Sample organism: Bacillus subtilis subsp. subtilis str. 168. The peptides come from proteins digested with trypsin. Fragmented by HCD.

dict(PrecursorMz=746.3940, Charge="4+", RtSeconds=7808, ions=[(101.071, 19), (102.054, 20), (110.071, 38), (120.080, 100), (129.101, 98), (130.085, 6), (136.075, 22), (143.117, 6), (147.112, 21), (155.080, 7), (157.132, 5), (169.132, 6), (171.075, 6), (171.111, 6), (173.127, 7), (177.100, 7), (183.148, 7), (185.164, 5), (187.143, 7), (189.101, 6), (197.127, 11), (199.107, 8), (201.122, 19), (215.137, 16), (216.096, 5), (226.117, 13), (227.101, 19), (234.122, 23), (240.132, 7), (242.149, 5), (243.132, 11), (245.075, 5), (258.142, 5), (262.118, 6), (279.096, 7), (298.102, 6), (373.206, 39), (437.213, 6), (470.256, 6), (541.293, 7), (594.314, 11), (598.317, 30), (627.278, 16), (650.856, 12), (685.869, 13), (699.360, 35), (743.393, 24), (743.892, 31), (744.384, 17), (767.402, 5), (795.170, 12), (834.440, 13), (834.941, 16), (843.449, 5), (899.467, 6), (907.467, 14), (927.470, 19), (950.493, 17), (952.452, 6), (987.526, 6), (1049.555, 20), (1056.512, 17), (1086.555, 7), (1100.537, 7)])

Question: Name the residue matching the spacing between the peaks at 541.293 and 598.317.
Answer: The peaks are 57.024 apart, matching glycine (G) with residue mass 57.021.

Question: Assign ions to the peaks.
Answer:
mz,ion
101.071,imm. Q
102.054,imm. E
110.071,imm. H
129.101,y1-18
130.085,y1-17
147.112,y1
226.117,GPA internal
258.142,y2-18
373.206,y3
437.213,HIAD internal
541.293,y5
598.317,y6
627.278,b6
685.869,b13(2+)
699.360,y7
743.393,b14(2+)
743.892,b14(2+) iso1
834.440,b16-18(2+)
834.941,b16-17(2+)
843.449,b16(2+)
907.467,b17(2+)
927.470,y9
950.493,b9
1049.555,b10
1056.512,y10

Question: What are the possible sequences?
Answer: GRPSDNPLIVHIADISQLEDLTGPAPEK (prob. 99%)